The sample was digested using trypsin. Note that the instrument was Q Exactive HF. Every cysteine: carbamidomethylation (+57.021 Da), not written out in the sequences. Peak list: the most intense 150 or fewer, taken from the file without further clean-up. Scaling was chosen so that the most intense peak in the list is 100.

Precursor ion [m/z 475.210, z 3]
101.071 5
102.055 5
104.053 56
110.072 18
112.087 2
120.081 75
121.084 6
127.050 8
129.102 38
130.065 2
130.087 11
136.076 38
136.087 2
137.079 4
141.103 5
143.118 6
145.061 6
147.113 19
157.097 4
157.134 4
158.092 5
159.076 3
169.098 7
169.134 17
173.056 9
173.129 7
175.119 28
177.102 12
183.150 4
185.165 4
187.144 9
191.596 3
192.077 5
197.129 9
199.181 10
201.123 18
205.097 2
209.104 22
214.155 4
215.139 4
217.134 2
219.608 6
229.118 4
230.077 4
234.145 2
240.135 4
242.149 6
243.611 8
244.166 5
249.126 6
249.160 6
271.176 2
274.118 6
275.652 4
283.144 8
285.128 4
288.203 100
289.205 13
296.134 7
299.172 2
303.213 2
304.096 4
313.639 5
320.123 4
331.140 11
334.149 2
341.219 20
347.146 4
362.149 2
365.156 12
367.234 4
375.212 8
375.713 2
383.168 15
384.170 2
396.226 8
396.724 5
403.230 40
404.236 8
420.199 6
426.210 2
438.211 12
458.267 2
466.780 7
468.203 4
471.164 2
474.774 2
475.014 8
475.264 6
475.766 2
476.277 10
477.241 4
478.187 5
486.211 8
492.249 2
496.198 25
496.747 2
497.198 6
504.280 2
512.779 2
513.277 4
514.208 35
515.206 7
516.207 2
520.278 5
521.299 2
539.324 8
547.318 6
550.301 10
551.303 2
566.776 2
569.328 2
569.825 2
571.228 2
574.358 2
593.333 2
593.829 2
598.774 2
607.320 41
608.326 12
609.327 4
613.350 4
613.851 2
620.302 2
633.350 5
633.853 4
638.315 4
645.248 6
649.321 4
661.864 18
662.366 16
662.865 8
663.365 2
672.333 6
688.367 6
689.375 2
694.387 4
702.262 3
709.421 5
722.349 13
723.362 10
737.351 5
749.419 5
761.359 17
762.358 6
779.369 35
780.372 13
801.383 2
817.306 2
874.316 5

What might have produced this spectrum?
AHSSMMGDGFDIR, probability 0.99

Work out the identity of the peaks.
104.053: imm. M, 110.072: imm. H, 112.087: imm. R-NH3, 120.081: imm. F, 121.084: imm. F isotope, 145.061: internal-GD-CO, 158.092: y1-NH3, 173.056: internal-GD, 175.119: y1, 177.102: internal-GF-CO, 201.123: internal-DI-CO, 205.097: internal-GF, 209.104: b2, 229.118: internal-DI, 230.077: internal-GDG, 271.176: y2-NH3, 275.652: y4++, 288.203: y2, 289.205: y2 isotope, 296.134: b3, 304.096: internal-MGD, 320.123: internal-DGF, 365.156: b4-H2O, 383.168: b4, 384.170: b4 isotope, 403.230: y3, 404.236: y3 isotope, 486.211: a5, 496.198: b5-H2O, 497.198: b5-H2O isotope, 514.208: b5, 550.301: y4, 551.303: y4 isotope, 607.320: y5, 608.326: y5 isotope, 609.327: y5 2nd isotope, 645.248: b6, 722.349: y6, 761.359: y7-H2O, 762.358: y7-H2O isotope, 779.369: y7, 780.372: y7 isotope, 874.316: b9